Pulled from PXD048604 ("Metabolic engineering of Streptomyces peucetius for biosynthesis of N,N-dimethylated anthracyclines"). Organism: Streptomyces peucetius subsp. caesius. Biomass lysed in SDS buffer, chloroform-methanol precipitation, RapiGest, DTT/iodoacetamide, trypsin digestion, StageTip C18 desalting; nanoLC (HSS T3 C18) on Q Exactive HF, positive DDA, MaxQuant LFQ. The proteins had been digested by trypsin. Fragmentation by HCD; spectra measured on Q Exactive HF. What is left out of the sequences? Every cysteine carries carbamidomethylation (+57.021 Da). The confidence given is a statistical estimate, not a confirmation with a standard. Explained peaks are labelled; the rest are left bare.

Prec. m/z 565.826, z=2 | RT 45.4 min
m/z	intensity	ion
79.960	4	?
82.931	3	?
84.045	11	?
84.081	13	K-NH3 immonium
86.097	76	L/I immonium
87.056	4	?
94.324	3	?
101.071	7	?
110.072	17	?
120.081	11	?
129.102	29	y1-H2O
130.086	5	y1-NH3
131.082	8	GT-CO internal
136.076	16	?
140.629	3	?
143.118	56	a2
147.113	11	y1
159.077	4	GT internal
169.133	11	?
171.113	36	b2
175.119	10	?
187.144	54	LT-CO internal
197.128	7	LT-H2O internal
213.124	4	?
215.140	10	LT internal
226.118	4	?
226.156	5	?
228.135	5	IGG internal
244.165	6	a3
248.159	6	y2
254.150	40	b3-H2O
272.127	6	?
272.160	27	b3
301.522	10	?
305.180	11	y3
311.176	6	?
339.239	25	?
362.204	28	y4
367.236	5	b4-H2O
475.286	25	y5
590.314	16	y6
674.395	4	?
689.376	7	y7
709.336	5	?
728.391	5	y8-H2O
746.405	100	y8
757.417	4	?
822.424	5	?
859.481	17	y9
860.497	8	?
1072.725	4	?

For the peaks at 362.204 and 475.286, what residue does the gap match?
Spacing 113.082 -> leucine or isoleucine (L/I), residue mass 113.084.

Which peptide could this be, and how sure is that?
GLTIGVDIGGTK
Chance of being right: 99%
Also possible: none found

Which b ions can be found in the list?
b2 and b3.

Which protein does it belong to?
Glucokinase (glk, Q6DNI4), residues 2 to 13.